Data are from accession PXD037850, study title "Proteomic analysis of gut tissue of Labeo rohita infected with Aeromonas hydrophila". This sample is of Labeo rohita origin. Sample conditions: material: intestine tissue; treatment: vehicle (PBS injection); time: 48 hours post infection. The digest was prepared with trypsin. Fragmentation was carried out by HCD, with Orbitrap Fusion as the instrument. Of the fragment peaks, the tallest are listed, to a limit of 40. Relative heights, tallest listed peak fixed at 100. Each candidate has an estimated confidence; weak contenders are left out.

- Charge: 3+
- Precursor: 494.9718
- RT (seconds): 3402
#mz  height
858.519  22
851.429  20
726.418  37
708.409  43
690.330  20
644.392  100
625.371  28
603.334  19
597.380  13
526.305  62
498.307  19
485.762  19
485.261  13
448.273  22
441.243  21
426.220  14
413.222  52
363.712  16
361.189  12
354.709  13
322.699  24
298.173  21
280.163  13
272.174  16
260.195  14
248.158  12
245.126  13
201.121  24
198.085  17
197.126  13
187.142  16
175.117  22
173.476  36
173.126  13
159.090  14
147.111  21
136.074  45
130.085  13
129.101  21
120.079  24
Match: RGQALVTLPVTVTK (prob. 99%)
Mods: none
Precursor error: +0.4 ppm
Explained intensity: 63%
Backbone bonds with an ion: 8 of 13
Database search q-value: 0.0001
Precursor neutral mass: 1481.894 Da
Order not fixed by the main ion series: R1-A4, P9-V10, T11-V12
Identified fragments: 129.101 y1-H2O; 130.085 y1-NH3; 147.111 y1; 173.126 internal-VT-CO; 197.126 internal-PV; 201.121 internal-VT; 248.158 y2; 280.163 internal-PVT-H2O; 298.173 internal-PVT; 322.699 y6(2+); 354.709 b7-H2O(2+); 363.712 b7(2+); 413.222 b4; 448.273 y4; 498.307 a5; 526.305 b5; 597.380 a6; 625.371 b6; 644.392 y6; 708.409 b7-H2O; 726.418 b7; 858.519 y8